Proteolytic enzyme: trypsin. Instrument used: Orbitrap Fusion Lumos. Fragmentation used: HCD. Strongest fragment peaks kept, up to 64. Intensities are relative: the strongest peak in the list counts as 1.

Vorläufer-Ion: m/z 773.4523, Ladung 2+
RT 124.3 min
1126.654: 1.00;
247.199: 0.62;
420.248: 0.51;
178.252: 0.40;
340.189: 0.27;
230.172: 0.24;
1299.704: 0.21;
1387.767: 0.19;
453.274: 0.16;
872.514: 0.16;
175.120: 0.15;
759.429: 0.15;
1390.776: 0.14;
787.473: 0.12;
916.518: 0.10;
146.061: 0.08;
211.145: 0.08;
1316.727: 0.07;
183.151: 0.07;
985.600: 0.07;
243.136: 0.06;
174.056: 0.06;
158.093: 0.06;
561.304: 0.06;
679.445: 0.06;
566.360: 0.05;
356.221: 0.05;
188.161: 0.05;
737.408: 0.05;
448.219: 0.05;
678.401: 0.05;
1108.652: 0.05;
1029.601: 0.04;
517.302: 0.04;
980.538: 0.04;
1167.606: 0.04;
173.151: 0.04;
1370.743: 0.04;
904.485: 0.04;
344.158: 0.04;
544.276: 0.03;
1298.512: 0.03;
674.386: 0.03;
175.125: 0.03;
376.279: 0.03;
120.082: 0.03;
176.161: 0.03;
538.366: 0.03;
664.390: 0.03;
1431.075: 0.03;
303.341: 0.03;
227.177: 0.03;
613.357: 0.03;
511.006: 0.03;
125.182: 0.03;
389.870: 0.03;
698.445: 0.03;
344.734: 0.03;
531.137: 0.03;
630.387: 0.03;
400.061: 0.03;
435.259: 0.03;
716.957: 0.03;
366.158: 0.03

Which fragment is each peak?
175.120 y1; 448.219 y4; 561.304 y5; 674.386 y6; 787.473 y7; 916.518 y8; 1029.601 y9; 1126.654 y10; 420.248 b1; 517.302 b2; 630.387 b3; 759.429 b4; 872.514 b5; 985.600 b6; 158.093 y1-NH3; 344.158 y3-NH3; 544.276 y5-NH3; 1108.652 y10-H2O; 183.151 int(PI-CO); 211.145 int(PI); 227.177 int(IL); 243.136 int(IE); 340.189 int(PIE); 356.221 int(IEI); 453.274 int(PIEI); 566.360 int(PIEIL); 679.445 int(PIEILL); 230.172 cleaved tag

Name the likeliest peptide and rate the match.
- (+229.16)-W(+3.99)PIEILLSGER (very likely, 90%)

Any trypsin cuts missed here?
Missed cleavages: none.

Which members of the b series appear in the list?
b1, b2, b3, b4, b5 and b6.

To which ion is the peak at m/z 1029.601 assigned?
m/z 1029.601 is y9: the last 9 residues (IEILLSGER), charge 1+.